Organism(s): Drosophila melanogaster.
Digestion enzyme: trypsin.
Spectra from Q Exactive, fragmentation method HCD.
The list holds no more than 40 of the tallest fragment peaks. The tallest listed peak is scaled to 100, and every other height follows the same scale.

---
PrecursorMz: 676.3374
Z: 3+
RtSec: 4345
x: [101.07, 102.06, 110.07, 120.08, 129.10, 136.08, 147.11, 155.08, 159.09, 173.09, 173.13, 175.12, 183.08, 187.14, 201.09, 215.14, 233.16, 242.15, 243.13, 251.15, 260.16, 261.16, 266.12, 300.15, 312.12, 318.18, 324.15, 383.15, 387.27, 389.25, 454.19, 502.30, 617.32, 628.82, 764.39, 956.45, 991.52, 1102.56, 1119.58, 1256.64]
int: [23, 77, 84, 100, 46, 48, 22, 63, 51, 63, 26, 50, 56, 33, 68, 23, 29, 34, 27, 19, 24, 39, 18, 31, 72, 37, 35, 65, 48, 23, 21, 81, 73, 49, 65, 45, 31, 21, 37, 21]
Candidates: {"EAEAALWHQNLFN(deam)DLVR": "high"}
Monoisotopic mass: 2025.9908 Da
Precursor mass error: -0.2 ppm
Matched intensity: 72%
Measured neutral mass: 2025.990 Da
Stretches of unproven order: E1-A2, E3-W7, N10-L11, L15-V16
Peak assignments: immonium Q = 101.07, a_1 = 102.06, immonium H = 110.07, immonium F = 120.08, immonium W = 159.09, a_2 = 173.09, y_1 = 175.12, b_2-H2O = 183.08, b_2 = 201.09, int LF-CO = 233.16, int LF = 261.16, int HQ = 266.12, b_3-H2O = 312.12, int WH = 324.15, b_4-H2O = 383.15, y_3 = 387.27, b_5-H2O = 454.19, y_4 = 502.30, y_5 = 617.32, y_10++ = 628.82, y_6 = 764.39, y_8 = 991.52, y_9-NH3 = 1102.56, y_9 = 1119.58, y_10 = 1256.64